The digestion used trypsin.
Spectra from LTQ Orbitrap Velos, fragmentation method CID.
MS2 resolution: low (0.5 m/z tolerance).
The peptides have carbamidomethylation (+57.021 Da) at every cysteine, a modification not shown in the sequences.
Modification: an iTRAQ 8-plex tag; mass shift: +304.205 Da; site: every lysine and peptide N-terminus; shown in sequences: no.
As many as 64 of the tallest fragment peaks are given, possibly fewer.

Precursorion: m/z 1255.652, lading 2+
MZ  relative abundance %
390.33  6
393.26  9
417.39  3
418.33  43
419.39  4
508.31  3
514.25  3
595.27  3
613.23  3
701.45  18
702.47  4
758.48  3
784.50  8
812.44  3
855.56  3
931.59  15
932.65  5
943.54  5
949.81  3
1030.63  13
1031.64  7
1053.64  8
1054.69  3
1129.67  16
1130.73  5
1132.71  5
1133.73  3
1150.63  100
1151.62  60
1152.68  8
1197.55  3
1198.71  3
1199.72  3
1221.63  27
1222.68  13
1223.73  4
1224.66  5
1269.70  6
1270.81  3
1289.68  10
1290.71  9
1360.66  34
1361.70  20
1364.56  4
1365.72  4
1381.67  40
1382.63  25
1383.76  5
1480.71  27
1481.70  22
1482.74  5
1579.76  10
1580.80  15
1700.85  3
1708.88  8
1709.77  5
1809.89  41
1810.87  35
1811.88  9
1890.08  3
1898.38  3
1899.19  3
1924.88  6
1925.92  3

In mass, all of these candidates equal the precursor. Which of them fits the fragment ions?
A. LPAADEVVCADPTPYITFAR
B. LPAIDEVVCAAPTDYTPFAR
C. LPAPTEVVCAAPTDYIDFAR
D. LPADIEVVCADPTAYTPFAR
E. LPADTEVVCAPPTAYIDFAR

Candidate E.

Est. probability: 99%
Marked peaks: 390.33 -> a1, 393.26 -> y3, 418.33 -> b1, 419.39 -> b1 iso1, 508.31 -> y4, 701.45 -> b4, 702.47 -> b4 iso1, 784.50 -> b5-H2O or y6, 855.56 -> y7, 931.59 -> b6, 932.65 -> b6 iso1, 1030.63 -> b7, 1031.64 -> b7 iso1, 1053.64 -> y9, 1054.69 -> y9 iso1, 1129.67 -> b8, 1130.73 -> b8 iso1, 1132.71 -> y10-H2O, 1133.73 -> y10-H2O iso1, 1150.63 -> y10, 1151.62 -> y10 iso1, 1221.63 -> y11, 1222.68 -> y11 iso1, 1289.68 -> b9, 1290.71 -> b9 iso1, 1360.66 -> b10, 1361.70 -> b10 iso1, 1364.56 -> y12-NH3, 1365.72 -> y12-NH3 iso1, 1381.67 -> y12, 1382.63 -> y12 iso1, 1480.71 -> y13, 1481.70 -> y13 iso1, 1579.76 -> y14, 1708.88 -> y15, 1709.77 -> y15 iso1, 1809.89 -> y16, 1810.87 -> y16 iso1, 1890.08 -> b15, 1924.88 -> y17, 1925.92 -> y17 iso1